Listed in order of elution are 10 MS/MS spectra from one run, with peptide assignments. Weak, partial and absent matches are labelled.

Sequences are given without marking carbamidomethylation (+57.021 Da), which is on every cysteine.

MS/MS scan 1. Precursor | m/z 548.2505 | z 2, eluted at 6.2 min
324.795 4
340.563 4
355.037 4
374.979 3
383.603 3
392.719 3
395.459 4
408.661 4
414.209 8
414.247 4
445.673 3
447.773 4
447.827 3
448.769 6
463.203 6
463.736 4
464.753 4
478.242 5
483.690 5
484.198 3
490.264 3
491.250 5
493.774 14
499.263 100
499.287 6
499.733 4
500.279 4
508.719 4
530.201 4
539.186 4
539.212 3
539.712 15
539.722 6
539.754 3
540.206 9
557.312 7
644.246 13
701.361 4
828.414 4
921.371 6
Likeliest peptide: AVSGGS[Phospho]PERR (prob. 0.60) / AVS[Phospho]GGSPERR (prob. 0.30)
The peaks do not settle the modification site.
Species: Homo sapiens; Precursor neutral mass: 1094.486 Da
Annotation (best match):
* 414.209 = y8-H3PO4 2+
* 463.203 = y8 2+
* 463.736 = y9-H3PO4 2+
* 499.263 = precursor-H3PO4 2+
* 539.186 = b6
* 557.312 = y4
* 921.371 = b9

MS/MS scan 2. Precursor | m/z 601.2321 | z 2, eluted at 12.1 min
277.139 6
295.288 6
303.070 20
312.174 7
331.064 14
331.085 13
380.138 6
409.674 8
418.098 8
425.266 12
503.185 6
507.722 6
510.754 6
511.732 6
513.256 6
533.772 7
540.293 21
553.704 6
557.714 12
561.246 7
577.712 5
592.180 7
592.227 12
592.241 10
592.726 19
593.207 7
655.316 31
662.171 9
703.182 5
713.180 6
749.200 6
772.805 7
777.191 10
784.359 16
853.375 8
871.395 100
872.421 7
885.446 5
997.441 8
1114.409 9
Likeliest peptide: SY[Phospho]SEDDIHR (prob. 0.99)
Formula: C46H69N14O22P; Precursor neutral mass: 1200.450 Da
Annotation:
* 303.070 = a2
* 312.174 = y2
* 331.064 = b2
* 418.098 = b3
* 425.266 = y3
* 540.293 = y4
* 557.714 = y8 2+
* 592.227 = precursor-H2O 2+
* 592.726 = precursor-NH3 2+
* 655.316 = y5
* 662.171 = b5
* 749.200 = a6
* 777.191 = b6
* 784.359 = y6
* 853.375 = y7-H2O
* 871.395 = y7
* 1114.409 = y8

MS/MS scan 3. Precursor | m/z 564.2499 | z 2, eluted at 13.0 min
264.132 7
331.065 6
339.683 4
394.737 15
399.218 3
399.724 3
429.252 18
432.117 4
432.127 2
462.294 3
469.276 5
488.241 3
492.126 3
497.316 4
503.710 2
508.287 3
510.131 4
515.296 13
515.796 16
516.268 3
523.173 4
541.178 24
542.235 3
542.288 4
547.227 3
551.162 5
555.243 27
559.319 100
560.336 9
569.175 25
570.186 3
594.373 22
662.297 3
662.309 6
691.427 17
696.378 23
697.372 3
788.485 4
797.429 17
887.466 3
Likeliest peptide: SY[Phospho]THPSSLR (prob. 0.90)
Formula: C45H71N14O18P; Precursor neutral mass: 1126.485 Da
Annotation:
* 331.065 = b2
* 339.683 = y6-H2O 2+
* 399.218 = y7 2+
* 432.117 = b3
* 541.178 = a4
* 542.288 = y5-NH3
* 551.162 = b4-H2O
* 555.243 = precursor-H2O 2+
* 559.319 = y5
* 569.175 = b4
* 696.378 = y6
* 797.429 = y7

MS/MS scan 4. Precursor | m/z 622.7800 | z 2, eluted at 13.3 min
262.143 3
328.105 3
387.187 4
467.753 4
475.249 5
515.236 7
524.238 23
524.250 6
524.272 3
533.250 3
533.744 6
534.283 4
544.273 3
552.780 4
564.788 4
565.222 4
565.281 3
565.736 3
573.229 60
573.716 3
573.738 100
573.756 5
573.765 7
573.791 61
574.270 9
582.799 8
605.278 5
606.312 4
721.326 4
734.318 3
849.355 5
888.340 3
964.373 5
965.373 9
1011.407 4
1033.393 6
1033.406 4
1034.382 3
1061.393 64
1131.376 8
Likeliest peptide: SRLS[Phospho]SAEEASK (prob. 0.45) / S[Phospho]RLSSAEEASK (prob. 0.35) / SRLSS[Phospho]AEEASK (prob. 0.10)
The peaks do not settle the modification site.
Species: Homo sapiens; Precursor neutral mass: 1243.545 Da
Annotation (best match):
* 573.791 = precursor-H3PO4 2+
* 721.326 = y7
* 888.340 = y8
* 1011.407 = b9

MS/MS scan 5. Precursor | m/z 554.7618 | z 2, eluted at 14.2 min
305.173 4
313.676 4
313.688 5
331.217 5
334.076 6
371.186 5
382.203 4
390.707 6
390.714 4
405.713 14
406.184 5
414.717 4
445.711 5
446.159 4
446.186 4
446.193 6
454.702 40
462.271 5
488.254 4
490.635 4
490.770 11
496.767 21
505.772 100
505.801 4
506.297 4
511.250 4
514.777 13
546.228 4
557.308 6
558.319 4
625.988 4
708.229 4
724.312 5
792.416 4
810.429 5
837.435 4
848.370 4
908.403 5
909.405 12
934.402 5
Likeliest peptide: SLPSS[Phospho]PERR (prob. 0.95)
Formula: C42H74N15O18P; Species: Homo sapiens; Precursor neutral mass: 1107.509 Da
Annotation:
* 313.676 = y5-H3PO4 2+
* 331.217 = y2
* 405.713 = y7-H3PO4 2+
* 406.184 = y6 2+
* 446.186 = y7-NH3 2+
* 454.702 = y7 2+
* 505.772 = precursor-H3PO4 2+
* 511.250 = y8 2+
* 557.308 = y4
* 724.312 = y5
* 810.429 = y7-H3PO4
* 908.403 = y7
* 934.402 = b8

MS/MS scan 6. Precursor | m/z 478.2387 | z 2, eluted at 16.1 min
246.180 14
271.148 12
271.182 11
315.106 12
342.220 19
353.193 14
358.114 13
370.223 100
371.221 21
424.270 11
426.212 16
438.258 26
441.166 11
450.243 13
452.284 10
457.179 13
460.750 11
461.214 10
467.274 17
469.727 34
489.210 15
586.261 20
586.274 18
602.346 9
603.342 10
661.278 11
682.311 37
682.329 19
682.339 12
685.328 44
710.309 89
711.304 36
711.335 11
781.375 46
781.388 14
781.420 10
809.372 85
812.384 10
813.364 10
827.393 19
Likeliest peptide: NRVPY[Phospho]VK (prob. 0.90)
Formula: C40H67N12O13P; Precursor neutral mass: 954.463 Da
Annotation:
* 246.180 = y2
* 271.148 = b2
* 342.220 = a3
* 353.193 = b3-NH3
* 370.223 = b3
* 450.243 = b4-NH3
* 467.274 = b4
* 469.727 = precursor-NH3 2+
* 489.210 = y3
* 586.261 = y4
* 682.311 = a5
* 685.328 = y5
* 710.309 = b5
* 781.375 = a6
* 809.372 = b6

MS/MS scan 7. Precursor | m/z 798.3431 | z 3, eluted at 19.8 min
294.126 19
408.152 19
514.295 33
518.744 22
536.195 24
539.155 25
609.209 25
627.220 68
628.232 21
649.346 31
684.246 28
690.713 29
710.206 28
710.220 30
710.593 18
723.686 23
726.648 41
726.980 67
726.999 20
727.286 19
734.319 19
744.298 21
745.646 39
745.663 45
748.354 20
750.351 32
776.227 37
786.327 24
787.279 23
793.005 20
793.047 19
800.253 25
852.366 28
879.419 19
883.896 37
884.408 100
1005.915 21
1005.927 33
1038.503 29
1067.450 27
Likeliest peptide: TGGPAY[Phospho]GPSSDVSTASETESEKR (prob. 0.60) / something unlisted (prob. 0.40)
Precursor neutral mass: 2392.007 Da
Annotation:
* 518.744 = y9 2+
* 609.209 = b6-H2O
* 627.220 = b6
* 684.246 = b7
* 726.648 = y20 3+
* 726.980 = y20 3+ isotope
* 883.896 = y17 2+

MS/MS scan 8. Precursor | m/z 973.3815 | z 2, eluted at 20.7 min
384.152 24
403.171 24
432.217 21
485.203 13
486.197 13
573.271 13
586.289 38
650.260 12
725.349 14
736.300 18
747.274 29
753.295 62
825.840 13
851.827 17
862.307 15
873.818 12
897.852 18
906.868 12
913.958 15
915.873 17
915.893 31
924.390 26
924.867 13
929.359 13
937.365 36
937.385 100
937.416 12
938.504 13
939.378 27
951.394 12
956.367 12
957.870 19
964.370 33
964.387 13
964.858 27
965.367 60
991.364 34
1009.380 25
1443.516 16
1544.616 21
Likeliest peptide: EGNTTEDDFPSS[Phospho]PGNGNK (prob. 0.80) / EGNTTEDDFPS[Phospho]SPGNGNK (prob. 0.10)
The peaks do not settle the modification site.
Species: Homo sapiens; Precursor neutral mass: 1944.748 Da
Annotation (best match):
* 384.152 = b4-H2O
* 432.217 = y4
* 485.203 = b5-H2O
* 586.289 = y6
* 747.274 = b7
* 753.295 = y7
* 862.307 = b8
* 924.390 = precursor-H3PO4 2+
* 937.385 = y9
* 964.370 = precursor-H2O 2+
* 964.858 = precursor-NH3 2+
* 965.367 = precursor-NH3 2+ isotope
* 991.364 = b9-H2O
* 1009.380 = b9
* 1443.516 = y13
* 1544.616 = y14

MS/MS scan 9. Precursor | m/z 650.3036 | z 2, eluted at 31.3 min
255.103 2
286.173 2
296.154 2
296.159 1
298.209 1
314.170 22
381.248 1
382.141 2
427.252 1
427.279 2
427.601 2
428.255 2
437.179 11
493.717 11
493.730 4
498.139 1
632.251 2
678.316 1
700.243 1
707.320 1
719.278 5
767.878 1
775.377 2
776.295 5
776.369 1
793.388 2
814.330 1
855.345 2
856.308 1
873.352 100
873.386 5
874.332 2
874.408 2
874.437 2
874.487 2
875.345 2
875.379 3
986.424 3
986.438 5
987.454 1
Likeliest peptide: EAIIPGSVY[Phospho]DR (prob. 0.95) / EAIIPGS[Phospho]VYDR (prob. 0.05)
The peaks do not settle the modification site.
Formula: C54H87N14O21P; Species: Homo sapiens; Precursor neutral mass: 1298.593 Da
Annotation (best match):
* 286.173 = a3
* 296.159 = b3-H2O
* 314.170 = b3
* 381.248 = internal-IIPG
* 427.252 = b4
* 437.179 = y7 2+
* 493.717 = y8 2+
* 632.251 = y4
* 719.278 = y5
* 776.295 = y6
* 855.345 = y7-H2O
* 856.308 = y7-NH3
* 873.352 = y7
* 986.438 = y8

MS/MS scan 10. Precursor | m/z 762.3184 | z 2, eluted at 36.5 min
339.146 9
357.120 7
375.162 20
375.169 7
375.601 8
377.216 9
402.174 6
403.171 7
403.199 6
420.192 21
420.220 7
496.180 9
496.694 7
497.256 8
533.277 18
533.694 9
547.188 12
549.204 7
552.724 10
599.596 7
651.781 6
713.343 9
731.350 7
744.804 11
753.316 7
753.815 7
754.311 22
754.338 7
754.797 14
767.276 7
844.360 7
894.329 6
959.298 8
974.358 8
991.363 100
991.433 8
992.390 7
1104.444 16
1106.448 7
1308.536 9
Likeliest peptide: QSGFLPESMY[Phospho]ER (prob. 0.90)
Formula: C63H95N16O24PS; Species: Homo sapiens; Precursor neutral mass: 1522.622 Da
Annotation:
* 402.174 = b4-H2O
* 420.192 = b4
* 496.180 = y7 2+
* 533.277 = b5
* 547.188 = y3
* 552.724 = y8 2+
* 753.316 = precursor-H2O 2+
* 753.815 = precursor-NH3 2+
* 991.363 = y7
* 1104.444 = y8
* 1308.536 = y10

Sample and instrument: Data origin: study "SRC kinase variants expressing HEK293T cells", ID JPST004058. Material from Homo sapiens was analysed. HEK293T cells expressing GFP-fused SRC kinase domain variants were compared with GFP-only control cells. Phosphopeptides were enriched and analysed by phosphoproteomics to study the effects of the variants. The sample: strain: HEK293T; material: cell lysate; extract: TiO2 phosphopeptide enrichment. The protease used was trypsin.